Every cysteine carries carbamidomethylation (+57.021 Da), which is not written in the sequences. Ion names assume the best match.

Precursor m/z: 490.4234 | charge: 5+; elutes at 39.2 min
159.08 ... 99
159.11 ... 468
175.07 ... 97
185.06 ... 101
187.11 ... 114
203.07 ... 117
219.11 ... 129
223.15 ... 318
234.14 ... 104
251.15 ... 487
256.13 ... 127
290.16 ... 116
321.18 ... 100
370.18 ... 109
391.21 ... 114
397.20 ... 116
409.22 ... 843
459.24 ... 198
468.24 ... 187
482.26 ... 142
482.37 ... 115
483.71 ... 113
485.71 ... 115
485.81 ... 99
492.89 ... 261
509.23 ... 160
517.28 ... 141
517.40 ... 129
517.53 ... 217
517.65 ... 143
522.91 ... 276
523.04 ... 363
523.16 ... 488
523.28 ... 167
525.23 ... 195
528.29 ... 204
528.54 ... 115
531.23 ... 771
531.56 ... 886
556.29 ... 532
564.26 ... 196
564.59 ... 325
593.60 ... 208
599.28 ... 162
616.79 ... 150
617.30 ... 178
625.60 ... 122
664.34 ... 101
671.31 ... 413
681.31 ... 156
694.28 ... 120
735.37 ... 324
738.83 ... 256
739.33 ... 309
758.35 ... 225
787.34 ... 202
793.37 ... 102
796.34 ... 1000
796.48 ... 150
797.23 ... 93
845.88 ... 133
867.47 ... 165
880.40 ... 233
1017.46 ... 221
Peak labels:
y2+ +SK 234.14
y3+ +S 321.18
y4+ +F 468.24
y5+ +M 599.28
y7+ +GH 793.37
y8+ +S 880.40
y9+ +H 1017.46
y9++ 509.23
y11++ +SK 616.79
y12++ +E 681.31
y13++ +D 738.83
y13+++ 492.89
y14++ +D 796.34
y14+++ 531.23
y15++ +V 845.88
y15+++ 564.26
b2+ +HI 251.15
b4+ +TG 409.22
b5+ +F 556.29
b6+ +D 671.31
b7+ +S 758.35
y14-H2O++ 787.34
b4-H2O+ 391.21
a2+ 223.15
a5+ 528.29
TG internal 159.08
SV-CO internal 159.11
SS internal 175.07
DS-H2O internal 185.06
SV internal 187.11
DS internal 203.07
y14+++ 13C 531.56
y15+++ 13C 564.59
y11++ 13C 617.30
y13++ 13C 739.33
Top candidate: HITGFDSVDDESKHSGHMFSSK
Conf.: almost certain, 99%
Competing matches: none close
Elemental formula: C104H154N30O37S | Species: Mus musculus

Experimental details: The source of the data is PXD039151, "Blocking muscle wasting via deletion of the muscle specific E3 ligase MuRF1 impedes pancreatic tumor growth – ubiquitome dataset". organism=Mus musculus. Proteins were digested with trypsin. The fragmentation method was HCD, and the measurements were made on Orbitrap Fusion Lumos.